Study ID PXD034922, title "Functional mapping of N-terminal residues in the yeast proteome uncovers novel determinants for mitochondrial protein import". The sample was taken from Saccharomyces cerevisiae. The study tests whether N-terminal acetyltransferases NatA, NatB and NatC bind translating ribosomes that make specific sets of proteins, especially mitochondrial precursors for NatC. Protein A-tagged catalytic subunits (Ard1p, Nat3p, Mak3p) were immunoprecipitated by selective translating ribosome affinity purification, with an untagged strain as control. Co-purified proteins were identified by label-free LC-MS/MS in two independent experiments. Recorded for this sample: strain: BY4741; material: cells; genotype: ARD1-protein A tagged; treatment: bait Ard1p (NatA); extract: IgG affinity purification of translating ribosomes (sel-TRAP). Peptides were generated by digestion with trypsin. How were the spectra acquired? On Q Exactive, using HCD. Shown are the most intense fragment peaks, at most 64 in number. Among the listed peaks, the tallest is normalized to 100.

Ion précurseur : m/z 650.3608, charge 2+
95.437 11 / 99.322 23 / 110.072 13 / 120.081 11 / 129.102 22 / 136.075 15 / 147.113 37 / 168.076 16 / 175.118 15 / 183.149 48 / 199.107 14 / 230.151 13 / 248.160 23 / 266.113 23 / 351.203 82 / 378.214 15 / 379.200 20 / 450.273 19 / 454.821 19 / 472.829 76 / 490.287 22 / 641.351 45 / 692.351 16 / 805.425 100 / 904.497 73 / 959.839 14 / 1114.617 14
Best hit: QGPIVLSDIETK
Certainty: secure
Calculated mass: 1298.7082 Da
Error: -0.9 ppm
Bonds covered: 7 of 11
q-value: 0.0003
From protein: Protein CAF130 (CAF130, P53280)
Location: 911-922
Organism: Saccharomyces cerevisiae
Order not fixed by the main ion series: Q1-G2, P3-I4, S7-D8, I9-E10
Fragment assignments: y1-H2O at 129.102 | y1 at 147.113 | b2-H2O at 168.076 | y2-H2O at 230.151 | y2 at 248.160 | b3-NH3 at 266.113 | b4-H2O at 378.214 | b4-NH3 at 379.200 | y4 at 490.287 | p-H2O^2 at 641.351 | y6 at 692.351 | y7 at 805.425 | y8 at 904.497 | y10 at 1114.617